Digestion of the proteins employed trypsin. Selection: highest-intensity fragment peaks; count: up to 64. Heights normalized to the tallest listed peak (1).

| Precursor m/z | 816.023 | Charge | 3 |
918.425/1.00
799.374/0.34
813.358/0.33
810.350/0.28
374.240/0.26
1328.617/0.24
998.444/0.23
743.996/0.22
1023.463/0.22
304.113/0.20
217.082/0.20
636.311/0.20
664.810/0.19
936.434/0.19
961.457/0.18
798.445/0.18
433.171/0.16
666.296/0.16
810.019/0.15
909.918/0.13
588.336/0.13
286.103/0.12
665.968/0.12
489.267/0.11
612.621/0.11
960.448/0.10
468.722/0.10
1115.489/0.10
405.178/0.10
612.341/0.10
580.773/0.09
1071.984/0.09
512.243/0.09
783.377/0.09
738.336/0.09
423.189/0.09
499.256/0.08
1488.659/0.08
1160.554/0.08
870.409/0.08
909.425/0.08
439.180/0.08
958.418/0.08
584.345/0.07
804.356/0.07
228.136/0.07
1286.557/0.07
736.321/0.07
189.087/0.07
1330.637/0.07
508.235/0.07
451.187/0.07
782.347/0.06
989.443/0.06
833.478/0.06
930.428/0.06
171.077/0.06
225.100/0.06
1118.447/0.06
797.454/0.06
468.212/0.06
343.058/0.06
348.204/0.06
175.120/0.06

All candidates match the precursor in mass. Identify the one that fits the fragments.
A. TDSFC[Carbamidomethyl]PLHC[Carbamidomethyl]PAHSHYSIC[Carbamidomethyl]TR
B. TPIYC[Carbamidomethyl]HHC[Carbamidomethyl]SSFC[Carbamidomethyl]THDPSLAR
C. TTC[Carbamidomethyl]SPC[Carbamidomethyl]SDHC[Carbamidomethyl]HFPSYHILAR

A.

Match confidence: 0.99
Ion assignments: {"y1+": 175.120, "a2+": 189.087, "b2+": 217.082, "int HS": 225.100, "b3-H2O+": 286.103, "b3+": 304.113, "int PLH": 348.204, "a4+": 423.189, "b4-H2O+": 433.171, "b4+": 451.187, "y7++": 468.722, "int C[Carbamidomethyl]PLH": 508.235, "y8++": 512.243, "y9++": 580.773, "y5+": 636.311, "y11++": 664.810, "y12-NH3++": 736.321, "y18+++": 743.996, "y6-NH3+": 782.347, "y6+": 799.374, "y13-H2O++": 804.356, "prec-H2O+++": 810.019, "prec-NH3+++": 810.350, "y13++": 813.358, "y15-H2O++": 909.425, "y15-NH3++": 909.918, "y15++": 918.425, "y7+": 936.434, "b8+": 958.418, "y16-H2O++": 989.443, "y16++": 998.444, "y8+": 1023.463, "y17++": 1071.984, "y18++": 1115.489, "b9+": 1118.447, "y11+": 1328.617, "y12+": 1488.659}